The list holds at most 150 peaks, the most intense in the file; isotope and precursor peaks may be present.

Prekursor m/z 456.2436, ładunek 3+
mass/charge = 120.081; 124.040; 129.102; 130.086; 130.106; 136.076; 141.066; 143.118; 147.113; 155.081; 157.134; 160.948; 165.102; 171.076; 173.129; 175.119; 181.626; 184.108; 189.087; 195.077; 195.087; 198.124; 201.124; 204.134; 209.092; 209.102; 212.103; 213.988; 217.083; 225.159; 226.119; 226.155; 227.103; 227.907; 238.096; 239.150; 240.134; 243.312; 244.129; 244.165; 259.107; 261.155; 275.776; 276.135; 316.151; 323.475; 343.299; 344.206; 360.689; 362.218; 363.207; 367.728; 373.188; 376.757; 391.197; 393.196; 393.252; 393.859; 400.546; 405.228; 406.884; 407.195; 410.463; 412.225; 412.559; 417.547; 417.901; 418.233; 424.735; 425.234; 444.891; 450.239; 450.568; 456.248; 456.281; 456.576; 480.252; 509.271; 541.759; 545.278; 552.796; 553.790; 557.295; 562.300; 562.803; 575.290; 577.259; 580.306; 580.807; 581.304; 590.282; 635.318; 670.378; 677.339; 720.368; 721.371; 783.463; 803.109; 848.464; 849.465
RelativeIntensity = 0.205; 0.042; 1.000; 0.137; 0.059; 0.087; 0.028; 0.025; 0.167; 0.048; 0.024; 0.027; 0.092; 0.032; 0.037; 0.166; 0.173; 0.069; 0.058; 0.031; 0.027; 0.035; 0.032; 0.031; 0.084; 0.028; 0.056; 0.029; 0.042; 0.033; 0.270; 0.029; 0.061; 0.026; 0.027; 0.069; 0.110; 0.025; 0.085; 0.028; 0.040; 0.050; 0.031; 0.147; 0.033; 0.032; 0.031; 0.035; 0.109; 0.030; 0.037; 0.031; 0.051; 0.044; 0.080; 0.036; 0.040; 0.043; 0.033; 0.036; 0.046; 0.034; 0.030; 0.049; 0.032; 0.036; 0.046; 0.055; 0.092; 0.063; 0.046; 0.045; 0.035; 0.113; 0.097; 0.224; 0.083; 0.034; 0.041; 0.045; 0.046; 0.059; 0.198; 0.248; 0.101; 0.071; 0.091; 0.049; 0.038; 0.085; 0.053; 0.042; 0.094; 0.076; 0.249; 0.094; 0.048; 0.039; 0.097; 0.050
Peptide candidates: {"DKFQKPNTFNK": "99%"}
Calculated mass: 1365.7041 Da; Mass error: +3.6 ppm; Intensity explained: 48%; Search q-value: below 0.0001; Precursor neutral mass: 1365.709 Da; Residues the ladder does not order: P6-N7
Ion assignments: 147.113 (y1+); 261.155 (y2+); 509.271 (y4+); 720.368 (y6+); 360.689 (y6++); 848.464 (y7+); 424.735 (y7++); 562.300 (y9++); 417.901 (y10+++); 244.129 (b2+); 391.197 (b3+); 480.252 (b8++); 553.790 (b9++); 129.102 (y1-H2O+); 130.086 (y1-NH3+); 226.119 (b2-H2O+); 227.103 (b2-NH3+); 373.188 (b3-H2O+); 545.278 (b9-NH3++); 363.207 (a3+); 450.239 (precursor-H2O+++); 120.081 (immonium F); 130.106 (y1-H2O+ isotope); 418.233 (y10+++ isotope); 425.234 (y7++ isotope); 562.803 (y9++ isotope); 721.371 (y6+ isotope); 849.465 (y7+ isotope)

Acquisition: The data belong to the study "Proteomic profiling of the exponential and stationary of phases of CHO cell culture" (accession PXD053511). Source species: Cricetulus griseus. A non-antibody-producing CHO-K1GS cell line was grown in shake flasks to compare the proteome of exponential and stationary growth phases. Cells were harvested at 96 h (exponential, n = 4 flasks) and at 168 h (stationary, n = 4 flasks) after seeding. The sample: strain: CHO-K1GS (non-antibody producing); material: cell pellet; medium: CD FortiCHO with 4 mM L-glutamine; treatment: cycloheximide before harvest; dose: 100 µg/ml for 5 min; time: 96 h (exponential phase). Digestion of the proteins employed trypsin. The measurements used Orbitrap Eclipse as the mass spectrometer and HCD for fragmentation.